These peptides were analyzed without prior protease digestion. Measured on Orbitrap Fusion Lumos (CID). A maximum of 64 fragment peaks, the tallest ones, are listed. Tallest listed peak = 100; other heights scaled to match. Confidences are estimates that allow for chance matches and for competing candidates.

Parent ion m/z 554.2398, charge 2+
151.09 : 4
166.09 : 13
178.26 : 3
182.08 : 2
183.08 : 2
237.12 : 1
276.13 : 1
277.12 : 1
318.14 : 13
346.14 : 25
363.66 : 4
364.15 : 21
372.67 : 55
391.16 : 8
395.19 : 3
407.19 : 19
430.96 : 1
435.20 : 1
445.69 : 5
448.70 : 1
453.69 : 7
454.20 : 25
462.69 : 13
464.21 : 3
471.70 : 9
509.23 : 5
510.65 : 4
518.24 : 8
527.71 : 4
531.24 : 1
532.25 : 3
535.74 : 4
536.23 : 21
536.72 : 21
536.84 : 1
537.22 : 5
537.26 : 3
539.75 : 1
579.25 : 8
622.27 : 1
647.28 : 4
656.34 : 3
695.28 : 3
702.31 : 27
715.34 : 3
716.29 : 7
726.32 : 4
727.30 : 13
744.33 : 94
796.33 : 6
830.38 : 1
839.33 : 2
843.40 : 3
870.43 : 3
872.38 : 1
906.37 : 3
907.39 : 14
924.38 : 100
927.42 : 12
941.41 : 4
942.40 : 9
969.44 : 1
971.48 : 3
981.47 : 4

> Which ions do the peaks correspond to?
y1 +F (166.09) | y3 +TQ (395.19) | y4 +H (532.25) | y5 +D (647.28) | y6 +P (744.33) | y6 2+ (372.67) | y7 +Y (907.39) | y7 2+ (454.20) | b3 +EAY (364.15) | b8 (942.40) | b8 2+ (471.70) | y2-H2O (276.13) | y2-NH3 (277.12) | y6-H2O (726.32) | y6-NH3 (727.30) | y6-H2O 2+ (363.66) | y7-NH3 2+ (445.69) | b2-H2O (183.08) | b3-H2O (346.14) | b6-H2O (695.28) | b7-H2O (796.33) | b8-H2O (924.38) | b8-H2O 2+ (462.69) | int. PDHTQ (579.25)

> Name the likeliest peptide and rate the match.
- EAYPDHTQF - high, 99%

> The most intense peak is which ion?
m/z 924.38 is identified as b8-H2O, representing the first 8 residues (EAYPDHTQ), charge 1+ after loss of water.